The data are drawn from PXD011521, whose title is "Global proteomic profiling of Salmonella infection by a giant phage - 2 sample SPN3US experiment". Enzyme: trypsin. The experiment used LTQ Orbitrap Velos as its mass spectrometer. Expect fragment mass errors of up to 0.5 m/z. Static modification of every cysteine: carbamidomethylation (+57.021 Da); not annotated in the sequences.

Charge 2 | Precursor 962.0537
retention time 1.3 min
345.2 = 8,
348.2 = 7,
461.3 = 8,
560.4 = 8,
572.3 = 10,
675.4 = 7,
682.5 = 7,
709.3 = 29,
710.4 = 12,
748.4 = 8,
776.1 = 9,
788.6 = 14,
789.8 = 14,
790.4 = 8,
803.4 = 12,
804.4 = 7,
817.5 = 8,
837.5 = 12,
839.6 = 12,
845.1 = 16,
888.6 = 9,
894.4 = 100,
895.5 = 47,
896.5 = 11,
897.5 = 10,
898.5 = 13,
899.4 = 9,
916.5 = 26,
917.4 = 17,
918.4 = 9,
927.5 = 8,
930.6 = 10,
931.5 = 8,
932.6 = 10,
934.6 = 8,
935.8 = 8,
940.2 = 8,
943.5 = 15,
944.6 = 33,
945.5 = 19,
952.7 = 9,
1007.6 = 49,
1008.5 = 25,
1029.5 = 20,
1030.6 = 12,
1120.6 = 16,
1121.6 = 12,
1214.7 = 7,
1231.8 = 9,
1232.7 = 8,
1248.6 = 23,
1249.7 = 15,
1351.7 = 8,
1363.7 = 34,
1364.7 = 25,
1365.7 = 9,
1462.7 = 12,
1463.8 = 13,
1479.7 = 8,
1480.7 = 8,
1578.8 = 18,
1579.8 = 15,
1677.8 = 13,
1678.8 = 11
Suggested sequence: YALLVDQLIGQHQVVVK 99%
PTMs: none
Precursor mass error: -3.2 ppm
Observed mass: 1922.093 Da
Residues whose order the peaks leave open: Y1-A2, V16-K17
Ions assigned: y8 at 894.4, y9 at 1007.6, y8 13C at 895.5, y12 at 1363.7, y6 at 709.3, b8 at 916.5, y12 13C at 1364.7, y9 13C at 1008.5, y11 at 1248.6, b9 at 1029.5, b14 at 1578.8, b8 13C at 917.4, y15^2 at 845.1, y10 at 1120.6, y11 13C at 1249.7, b14 13C at 1579.8, y14^2 at 788.6, b8-H2O at 898.5, b15 at 1677.8, y13 or b13-NH3 at 1462.7, y7 at 837.5, y10 13C at 1121.6, b7 at 803.4, b15^2 at 839.6, y6 13C at 710.4, b9 13C at 1030.6, b15 13C at 1678.8, y5 at 572.3, b13 13C at 1480.7, b5 at 560.4, y3 at 345.2, b13 at 1479.7, b12 at 1351.7, b4 at 461.3, b7 13C at 804.4, b3 at 348.2, b6 at 675.4, b11 at 1214.7, y12^2 at 682.5